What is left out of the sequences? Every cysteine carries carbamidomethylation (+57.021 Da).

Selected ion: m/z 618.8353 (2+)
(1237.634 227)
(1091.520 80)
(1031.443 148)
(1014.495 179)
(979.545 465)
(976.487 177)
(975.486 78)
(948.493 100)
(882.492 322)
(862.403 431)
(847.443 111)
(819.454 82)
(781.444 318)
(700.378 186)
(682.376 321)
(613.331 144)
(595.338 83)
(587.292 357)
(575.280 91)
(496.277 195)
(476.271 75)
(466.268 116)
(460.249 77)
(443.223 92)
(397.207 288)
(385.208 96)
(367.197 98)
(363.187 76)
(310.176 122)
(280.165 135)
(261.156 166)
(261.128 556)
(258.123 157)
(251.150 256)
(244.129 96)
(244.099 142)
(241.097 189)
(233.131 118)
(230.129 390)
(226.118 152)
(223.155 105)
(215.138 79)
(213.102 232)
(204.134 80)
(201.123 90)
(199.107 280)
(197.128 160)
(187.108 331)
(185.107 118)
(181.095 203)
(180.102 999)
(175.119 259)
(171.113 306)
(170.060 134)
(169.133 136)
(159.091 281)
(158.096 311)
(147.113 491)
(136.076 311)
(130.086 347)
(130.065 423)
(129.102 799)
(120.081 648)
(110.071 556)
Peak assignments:
- y1, 147.113
- y2, 310.176
- y3, 397.207
- y4, 496.277
- y5, 595.338
- y6, 682.376
- y7, 781.444
- y8, 882.492
- y9, 979.545
- b2, 258.123
- y1-H2O, 129.102
- y1-NH3, 130.086
- a2, 230.129
- int PTVS, 385.208
- Y immonium, 136.076
- W immonium, 159.091
Sequence: WAPTVSVVSYK
Match probability: 99%
Modified residues: none
Elemental formula: C59H89N13O16
Calculated mass: 1235.6550 Da
Share of listed intensity explained: 33%
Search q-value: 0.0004
Observed mass: 1235.656 Da

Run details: Species listed for the study: Spodoptera frugiperda and Trichoplusia ni. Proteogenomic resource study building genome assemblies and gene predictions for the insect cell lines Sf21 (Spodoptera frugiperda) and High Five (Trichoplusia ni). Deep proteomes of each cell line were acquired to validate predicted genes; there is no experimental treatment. Conditions of this sample: strain: Sf21; material: cells; extract: tryptic peptides, high pH reversed-phase prefractionated; method: MaxQuant Andromeda peak list, HCD FTMS. Protein digestion was performed with trypsin. Fragments with a clear isotope pattern were recalculated as singly charged ions.